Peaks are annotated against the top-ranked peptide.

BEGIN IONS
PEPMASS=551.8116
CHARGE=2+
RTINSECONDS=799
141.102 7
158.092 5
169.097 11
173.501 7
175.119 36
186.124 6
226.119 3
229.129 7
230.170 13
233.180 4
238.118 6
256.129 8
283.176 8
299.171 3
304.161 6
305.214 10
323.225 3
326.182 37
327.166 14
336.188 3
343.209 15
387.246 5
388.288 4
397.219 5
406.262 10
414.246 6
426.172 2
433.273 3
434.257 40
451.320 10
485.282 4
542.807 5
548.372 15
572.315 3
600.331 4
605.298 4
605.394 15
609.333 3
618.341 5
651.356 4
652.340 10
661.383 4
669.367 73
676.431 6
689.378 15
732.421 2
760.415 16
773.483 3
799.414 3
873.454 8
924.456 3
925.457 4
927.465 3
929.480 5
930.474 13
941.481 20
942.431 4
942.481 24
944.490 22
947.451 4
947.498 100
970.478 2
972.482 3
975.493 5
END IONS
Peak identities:
m/z 669.367: y7
m/z 434.257: b1
m/z 326.182: y3-NH3
m/z 175.119: y1
m/z 760.415: b5
m/z 343.209: y3
m/z 689.378: b4
m/z 327.166: int(PSAA)
m/z 169.097: int(AP)
m/z 406.262: a1
m/z 652.340: y7-NH3
m/z 305.214: cleaved tag
m/z 256.129: int(PSA)
m/z 229.129: y2-NH3
m/z 141.102: int(AP-CO)
m/z 238.118: int(PSA-H2O)
m/z 414.246: y4
m/z 618.341: b3
m/z 397.219: y4-NH3
m/z 542.807: parent-H2O++
m/z 158.092: y1-NH3
m/z 485.282: y5
m/z 600.331: b3-H2O
m/z 651.356: y7-H2O
m/z 661.383: a4
m/z 572.315: y6
m/z 732.421: a5
Sequence: [+304.2071]-EPSAAPAR
Confidence in the match: 99%
PTMs: a TMTpro tag on the N-terminus
Monoisotopic mass: 1101.6103 Da
Mass error: -1.5 ppm
Observed mass: 1101.609 Da
Stretches of unproven order: P6-A7

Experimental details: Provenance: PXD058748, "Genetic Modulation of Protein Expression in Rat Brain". The sample analysed here came from Rattus norvegicus. The sample: material: whole brain. Protease used: trypsin. Mass spectrometer Orbitrap Fusion, fragmentation HCD.